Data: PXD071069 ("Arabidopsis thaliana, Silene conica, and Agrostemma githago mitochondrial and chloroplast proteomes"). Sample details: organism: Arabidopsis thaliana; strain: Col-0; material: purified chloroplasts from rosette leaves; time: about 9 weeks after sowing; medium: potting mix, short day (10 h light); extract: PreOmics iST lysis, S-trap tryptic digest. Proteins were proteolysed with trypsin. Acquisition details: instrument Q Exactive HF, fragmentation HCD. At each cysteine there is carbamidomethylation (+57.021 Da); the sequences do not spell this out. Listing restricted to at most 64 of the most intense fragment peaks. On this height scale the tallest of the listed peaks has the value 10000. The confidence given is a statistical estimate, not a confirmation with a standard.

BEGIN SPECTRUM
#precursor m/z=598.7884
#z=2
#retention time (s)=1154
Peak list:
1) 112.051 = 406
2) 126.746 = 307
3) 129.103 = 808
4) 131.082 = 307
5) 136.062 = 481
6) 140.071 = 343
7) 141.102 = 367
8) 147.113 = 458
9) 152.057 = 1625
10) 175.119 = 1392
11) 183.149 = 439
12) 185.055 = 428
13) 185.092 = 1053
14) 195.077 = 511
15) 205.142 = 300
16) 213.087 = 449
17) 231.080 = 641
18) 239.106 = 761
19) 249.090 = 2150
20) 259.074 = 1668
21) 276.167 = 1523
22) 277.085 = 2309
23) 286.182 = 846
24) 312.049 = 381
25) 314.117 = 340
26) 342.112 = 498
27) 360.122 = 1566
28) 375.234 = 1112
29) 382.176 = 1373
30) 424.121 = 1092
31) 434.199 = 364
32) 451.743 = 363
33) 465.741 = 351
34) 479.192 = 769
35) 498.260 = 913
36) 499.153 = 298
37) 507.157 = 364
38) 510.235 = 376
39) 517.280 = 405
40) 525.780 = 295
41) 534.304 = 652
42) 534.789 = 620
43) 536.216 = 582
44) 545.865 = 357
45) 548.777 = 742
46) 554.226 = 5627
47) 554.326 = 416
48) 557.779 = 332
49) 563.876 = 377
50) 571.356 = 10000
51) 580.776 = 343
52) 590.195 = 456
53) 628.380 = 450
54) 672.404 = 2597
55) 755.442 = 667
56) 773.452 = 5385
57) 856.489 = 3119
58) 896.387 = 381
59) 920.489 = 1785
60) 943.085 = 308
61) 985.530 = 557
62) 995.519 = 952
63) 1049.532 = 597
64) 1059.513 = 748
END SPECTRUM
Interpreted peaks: y1+ (175.119), y2+ (276.167), y3+ (375.234), y5+ (571.356), y5++ (286.182), y6+ (672.404), y7+ (773.452), y8+ (920.489), y9+ (1049.532), b2+ (277.085), b3+ (424.121), y5-NH3+ (554.326), y7-H2O+ (755.442), y8-CH4SO+ (856.489), y8-H2O++ (451.743), y9-CH4SO+ (985.530), b2-CH4SO+ (213.087), b2-H2O+ (259.074), b3-CH4SO+ (360.122), b4-H2O+ (507.157), a2+ (249.090)
ID: M(+15.99)EM(+15.99)TTPVVTR
Assignment confidence: high, 99%
Modified residues: oxidation on M1 and oxidation on M3
Mass error: +3.8 ppm
Explained intensity: 58%
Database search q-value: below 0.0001
Measured neutral mass: 1195.562 Da
Stretches of unproven order: P6-V7